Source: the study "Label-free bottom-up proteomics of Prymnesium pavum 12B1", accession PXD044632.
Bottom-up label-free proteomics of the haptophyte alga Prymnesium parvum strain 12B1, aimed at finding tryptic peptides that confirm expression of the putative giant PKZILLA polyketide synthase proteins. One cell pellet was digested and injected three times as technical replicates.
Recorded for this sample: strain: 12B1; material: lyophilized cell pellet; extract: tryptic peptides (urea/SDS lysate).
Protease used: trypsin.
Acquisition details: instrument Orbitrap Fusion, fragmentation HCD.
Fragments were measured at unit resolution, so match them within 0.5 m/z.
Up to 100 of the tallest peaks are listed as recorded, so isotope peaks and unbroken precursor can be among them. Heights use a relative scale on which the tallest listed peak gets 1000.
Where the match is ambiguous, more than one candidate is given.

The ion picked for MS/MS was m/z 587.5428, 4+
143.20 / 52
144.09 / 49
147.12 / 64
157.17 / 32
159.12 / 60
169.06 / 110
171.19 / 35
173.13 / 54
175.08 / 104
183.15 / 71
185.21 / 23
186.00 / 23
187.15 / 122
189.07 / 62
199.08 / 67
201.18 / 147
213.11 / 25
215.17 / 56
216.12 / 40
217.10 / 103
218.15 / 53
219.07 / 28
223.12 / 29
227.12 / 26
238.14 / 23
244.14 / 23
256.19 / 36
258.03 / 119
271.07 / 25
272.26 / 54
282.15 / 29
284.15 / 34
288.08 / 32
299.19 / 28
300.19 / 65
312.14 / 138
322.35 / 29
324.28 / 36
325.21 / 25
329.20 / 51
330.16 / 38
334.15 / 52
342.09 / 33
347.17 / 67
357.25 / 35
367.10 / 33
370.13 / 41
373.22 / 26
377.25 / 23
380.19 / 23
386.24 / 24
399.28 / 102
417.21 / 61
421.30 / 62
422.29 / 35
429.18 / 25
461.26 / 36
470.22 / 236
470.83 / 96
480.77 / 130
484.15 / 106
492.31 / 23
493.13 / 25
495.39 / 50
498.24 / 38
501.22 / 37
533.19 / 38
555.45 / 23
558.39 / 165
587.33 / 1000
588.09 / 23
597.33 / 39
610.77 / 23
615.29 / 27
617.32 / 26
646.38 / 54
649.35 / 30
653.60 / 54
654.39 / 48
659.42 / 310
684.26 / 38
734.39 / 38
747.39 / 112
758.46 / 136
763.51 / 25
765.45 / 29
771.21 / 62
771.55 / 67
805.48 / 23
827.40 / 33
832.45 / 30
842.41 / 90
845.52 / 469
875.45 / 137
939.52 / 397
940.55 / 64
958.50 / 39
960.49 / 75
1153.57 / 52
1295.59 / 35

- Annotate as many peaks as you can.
  175.08,y1 +R
347.17,y3 +GD
484.15,y4 +H
597.33,y5 +I
299.19,y5²⁺
684.26,y6 +S
771.21,y7 +S
386.24,y7²⁺
842.41,y8 +A
555.45,y11²⁺ +GLP
258.03,b3 +AAD
357.25,b4 +V
470.22,b5 +L
1295.59,b13
832.45,b17²⁺
157.17,y1-H2O
939.52,y9 or y18²⁺

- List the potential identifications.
  AADVLEHSLSSQGLPASSIHGDR
Estimated confidence: 99%

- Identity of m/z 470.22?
  The annotation at m/z 470.22 is b5, which stands for the first 5 residues (AADVL), charge 1+.